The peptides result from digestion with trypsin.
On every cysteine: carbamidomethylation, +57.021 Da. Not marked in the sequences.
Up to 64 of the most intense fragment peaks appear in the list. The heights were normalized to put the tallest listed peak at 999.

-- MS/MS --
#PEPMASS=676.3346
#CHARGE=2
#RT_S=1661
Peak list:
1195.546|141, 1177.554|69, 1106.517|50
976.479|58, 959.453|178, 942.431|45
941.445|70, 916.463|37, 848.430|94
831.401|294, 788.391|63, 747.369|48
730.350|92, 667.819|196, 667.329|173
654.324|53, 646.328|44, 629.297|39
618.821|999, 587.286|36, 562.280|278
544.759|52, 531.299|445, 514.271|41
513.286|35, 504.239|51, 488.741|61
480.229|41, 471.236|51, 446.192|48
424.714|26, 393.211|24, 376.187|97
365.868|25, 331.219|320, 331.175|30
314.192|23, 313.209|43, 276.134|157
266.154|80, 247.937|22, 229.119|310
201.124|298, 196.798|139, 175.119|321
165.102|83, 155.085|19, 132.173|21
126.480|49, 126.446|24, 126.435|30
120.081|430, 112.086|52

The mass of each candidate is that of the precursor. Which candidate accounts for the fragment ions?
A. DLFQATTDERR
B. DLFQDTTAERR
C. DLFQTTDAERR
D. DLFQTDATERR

C, DLFQTTDAERR.

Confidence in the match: firm
Matched peaks: 112.086 -> immonium R-NH3; 120.081 -> immonium F; 175.119 -> y1; 201.124 -> a2; 229.119 -> b2; 276.134 -> int. FQ; 313.209 -> y2-H2O; 314.192 -> y2-NH3; 331.219 -> y2; 376.187 -> b3; 424.714 -> y7^2; 480.229 -> y8-NH3^2; 488.741 -> y8^2; 504.239 -> b4; 513.286 -> y4-H2O; 514.271 -> y4-NH3; 531.299 -> y4; 562.280 -> y9^2; 587.286 -> b5-H2O; 618.821 -> y10^2; 629.297 -> y5-NH3; 646.328 -> y5; 667.329 -> precursor-H2O^2; 667.819 -> precursor-NH3^2; 730.350 -> y6-NH3; 747.369 -> y6; 831.401 -> y7-NH3; 848.430 -> y7; 959.453 -> y8-NH3; 976.479 -> y8; 1106.517 -> y9-NH3; 1177.554 -> b10